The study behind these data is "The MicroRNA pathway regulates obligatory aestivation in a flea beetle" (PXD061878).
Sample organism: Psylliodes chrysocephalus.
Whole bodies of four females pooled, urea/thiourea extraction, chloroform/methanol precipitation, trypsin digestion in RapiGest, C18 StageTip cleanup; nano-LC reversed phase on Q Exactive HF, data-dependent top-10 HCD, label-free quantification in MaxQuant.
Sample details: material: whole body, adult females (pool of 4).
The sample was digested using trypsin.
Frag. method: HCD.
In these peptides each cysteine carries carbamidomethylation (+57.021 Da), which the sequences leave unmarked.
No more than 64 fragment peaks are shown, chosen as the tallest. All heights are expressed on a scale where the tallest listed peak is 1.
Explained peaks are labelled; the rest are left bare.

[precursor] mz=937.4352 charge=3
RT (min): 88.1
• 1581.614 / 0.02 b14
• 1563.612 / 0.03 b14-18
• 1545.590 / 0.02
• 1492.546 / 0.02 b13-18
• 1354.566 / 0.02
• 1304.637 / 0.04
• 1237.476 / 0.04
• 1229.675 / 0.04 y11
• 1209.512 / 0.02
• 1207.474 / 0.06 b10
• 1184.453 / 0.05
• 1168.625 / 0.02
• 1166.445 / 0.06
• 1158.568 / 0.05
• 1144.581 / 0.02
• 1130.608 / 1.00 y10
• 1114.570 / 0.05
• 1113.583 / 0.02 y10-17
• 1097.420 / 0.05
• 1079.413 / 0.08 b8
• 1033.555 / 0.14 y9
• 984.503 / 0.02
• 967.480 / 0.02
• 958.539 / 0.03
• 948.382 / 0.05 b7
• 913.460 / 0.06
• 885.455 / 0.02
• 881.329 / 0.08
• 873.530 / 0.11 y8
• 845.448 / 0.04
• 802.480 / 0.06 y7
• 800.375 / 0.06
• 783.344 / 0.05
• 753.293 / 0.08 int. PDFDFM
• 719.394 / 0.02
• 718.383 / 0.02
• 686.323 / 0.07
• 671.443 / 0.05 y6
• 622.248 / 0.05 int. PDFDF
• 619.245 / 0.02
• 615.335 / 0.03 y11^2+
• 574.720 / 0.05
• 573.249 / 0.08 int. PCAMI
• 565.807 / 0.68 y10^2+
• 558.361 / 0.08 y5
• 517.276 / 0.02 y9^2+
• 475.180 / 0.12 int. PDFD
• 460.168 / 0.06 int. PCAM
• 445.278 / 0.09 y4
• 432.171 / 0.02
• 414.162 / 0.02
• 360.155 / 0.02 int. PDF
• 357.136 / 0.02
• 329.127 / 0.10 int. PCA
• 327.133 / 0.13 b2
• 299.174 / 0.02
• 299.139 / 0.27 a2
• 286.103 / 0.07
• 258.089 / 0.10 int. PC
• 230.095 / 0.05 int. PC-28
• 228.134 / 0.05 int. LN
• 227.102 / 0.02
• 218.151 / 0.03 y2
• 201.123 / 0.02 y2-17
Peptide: YYPDFDFMGATDSAVPCAMILNLAK (high)
Chemical formula: C127H188N28O38S3
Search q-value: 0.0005
Order not fixed by the main ion series: P3-F7, G9-A10, T11-A14, N22-L23, A24-K25